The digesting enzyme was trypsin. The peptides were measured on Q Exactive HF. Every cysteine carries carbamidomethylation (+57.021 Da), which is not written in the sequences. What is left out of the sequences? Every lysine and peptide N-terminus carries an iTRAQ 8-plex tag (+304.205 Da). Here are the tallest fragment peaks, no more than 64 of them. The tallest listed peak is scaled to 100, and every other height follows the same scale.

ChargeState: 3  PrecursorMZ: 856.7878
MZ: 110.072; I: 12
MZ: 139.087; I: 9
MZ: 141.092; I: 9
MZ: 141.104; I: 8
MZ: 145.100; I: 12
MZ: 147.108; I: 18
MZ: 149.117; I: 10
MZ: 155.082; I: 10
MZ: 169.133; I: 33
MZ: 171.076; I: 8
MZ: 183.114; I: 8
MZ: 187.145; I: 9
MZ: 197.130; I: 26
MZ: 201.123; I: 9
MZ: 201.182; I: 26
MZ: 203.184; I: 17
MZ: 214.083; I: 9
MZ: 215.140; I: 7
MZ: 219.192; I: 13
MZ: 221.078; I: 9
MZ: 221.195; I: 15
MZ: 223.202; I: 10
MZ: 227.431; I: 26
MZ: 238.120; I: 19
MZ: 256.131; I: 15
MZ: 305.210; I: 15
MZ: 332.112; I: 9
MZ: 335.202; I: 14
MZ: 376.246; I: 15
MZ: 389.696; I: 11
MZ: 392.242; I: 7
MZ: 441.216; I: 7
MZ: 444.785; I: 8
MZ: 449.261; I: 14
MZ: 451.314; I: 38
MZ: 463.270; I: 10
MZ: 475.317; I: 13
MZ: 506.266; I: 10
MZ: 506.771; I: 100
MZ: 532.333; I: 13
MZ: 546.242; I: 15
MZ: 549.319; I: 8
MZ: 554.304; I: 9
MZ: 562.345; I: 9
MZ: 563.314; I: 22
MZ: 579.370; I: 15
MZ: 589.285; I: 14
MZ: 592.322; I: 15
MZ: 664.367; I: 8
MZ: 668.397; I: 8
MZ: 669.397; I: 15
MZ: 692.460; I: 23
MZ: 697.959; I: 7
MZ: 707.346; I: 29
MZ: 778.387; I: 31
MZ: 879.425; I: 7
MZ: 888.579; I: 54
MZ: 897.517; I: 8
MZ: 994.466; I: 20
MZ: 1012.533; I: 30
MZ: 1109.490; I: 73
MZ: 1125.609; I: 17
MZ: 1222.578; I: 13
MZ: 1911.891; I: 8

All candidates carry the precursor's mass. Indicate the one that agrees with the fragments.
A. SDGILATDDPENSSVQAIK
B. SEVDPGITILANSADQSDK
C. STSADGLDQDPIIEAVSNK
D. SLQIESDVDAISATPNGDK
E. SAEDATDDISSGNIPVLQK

SAEDATDDISSGNIPVLQK, choice E. b and y ions with a match: 2 for A, 2 for B, 2 for C, 2 for D and 12 for E.

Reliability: 0.99
Assignments:
mz,ion
1109.490,b8
888.579,y5
451.314,y1
778.387,b5
707.346,b4
692.460,y3
994.466,b7
305.210,intact tag
592.322,b3
579.370,y2
1222.578,b9
562.345,y2-NH3
879.425,b6
392.242,b1